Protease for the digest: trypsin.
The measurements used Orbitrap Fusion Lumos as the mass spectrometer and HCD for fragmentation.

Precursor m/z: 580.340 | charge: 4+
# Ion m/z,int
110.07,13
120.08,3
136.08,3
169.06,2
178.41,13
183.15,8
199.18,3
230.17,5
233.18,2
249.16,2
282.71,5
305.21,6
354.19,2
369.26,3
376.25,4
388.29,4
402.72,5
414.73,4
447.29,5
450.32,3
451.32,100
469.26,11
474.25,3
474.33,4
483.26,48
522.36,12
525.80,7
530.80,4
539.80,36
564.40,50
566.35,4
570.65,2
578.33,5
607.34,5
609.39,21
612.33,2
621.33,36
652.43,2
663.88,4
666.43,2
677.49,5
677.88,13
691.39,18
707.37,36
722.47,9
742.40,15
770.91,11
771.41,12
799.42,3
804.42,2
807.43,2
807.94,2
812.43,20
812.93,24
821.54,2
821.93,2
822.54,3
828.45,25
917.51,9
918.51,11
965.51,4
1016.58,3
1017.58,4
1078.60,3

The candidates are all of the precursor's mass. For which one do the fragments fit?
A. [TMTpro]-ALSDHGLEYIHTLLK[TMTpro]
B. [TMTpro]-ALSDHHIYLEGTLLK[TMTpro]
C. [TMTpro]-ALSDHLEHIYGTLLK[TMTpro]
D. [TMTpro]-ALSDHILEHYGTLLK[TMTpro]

Candidate B. b and y ions matched in the spectrum: 9 for A, 16 for B, 10 for C and 10 for D.

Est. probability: 99%
Fragment annotation: 451.32 is y1 +K[TMTpro], 564.40 is y2 +L, 282.71 is y2^2+, 677.49 is y3 +L, 376.25 is b1 +[TMTpro]-A, 691.39 is b4 +LSD, 828.45 is b5 +H, 414.73 is b5^2+, 965.51 is b6 +H, 483.26 is b6^2+, 1078.60 is b7 +I, 539.80 is b7^2+, 621.33 is b8^2+ +Y, 677.88 is b9^2+ +L, 742.40 is b10^2+ +E, 770.91 is b11^2+ +G, 474.25 is b6-H2O^2+, 530.80 is b7-H2O^2+, 612.33 is b8-H2O^2+, 812.43 is b12-H2O^2+, 110.07 is imm. H, 136.08 is imm. Y, 305.21 is whole tag, 771.41 is b11^2+ iso1, 812.93 is b12-H2O^2+ iso1